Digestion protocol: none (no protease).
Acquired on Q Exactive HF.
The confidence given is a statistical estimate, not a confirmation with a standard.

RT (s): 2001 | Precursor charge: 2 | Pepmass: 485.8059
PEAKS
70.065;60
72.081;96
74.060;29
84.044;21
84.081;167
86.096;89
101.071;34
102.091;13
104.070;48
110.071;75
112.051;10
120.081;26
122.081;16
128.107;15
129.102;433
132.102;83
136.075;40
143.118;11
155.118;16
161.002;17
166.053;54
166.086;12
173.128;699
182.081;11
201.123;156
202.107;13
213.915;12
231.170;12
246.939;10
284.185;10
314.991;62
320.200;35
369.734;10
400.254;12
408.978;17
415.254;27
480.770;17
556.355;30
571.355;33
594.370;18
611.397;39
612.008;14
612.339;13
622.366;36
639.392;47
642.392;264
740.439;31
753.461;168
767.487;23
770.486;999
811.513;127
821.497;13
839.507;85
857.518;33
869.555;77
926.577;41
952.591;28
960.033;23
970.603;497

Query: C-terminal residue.
It is leucine or isoleucine (L/I).

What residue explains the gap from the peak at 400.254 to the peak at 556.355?
Measured gap 156.101 versus residue mass 156.101: a match to arginine (R).

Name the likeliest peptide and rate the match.
TVKARPSVL
Probability correct: 99%
Other contenders: n/a

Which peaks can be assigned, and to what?
P immonium: 70.065
V immonium: 72.081
a(1): 74.060
K-17 immonium: 84.081
L/I immonium: 86.096
y(1): 132.102
a(2): 173.128
b(2): 201.123
y(2): 231.170
b(4): 400.254
y(4): 415.254
b(5): 556.355
y(5): 571.355
y(6): 642.392
b(7): 740.439
y(7)-17: 753.461
y(7): 770.486
a(8): 811.513
b(8)-18: 821.497
b(8): 839.507
y(8): 869.555
precursor: 970.603

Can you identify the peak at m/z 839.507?
m/z 839.507, ion b(8), the first 8 residues (TVKARPSV), charge 1+.

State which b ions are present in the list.
b2, b4, b5, b7 and b8.

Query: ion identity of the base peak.
The annotation at m/z 770.486 is y(7), which stands for the last 7 residues (KARPSVL), charge 1+.

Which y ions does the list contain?
y1, y2, y4, y5, y6, y7 and y8.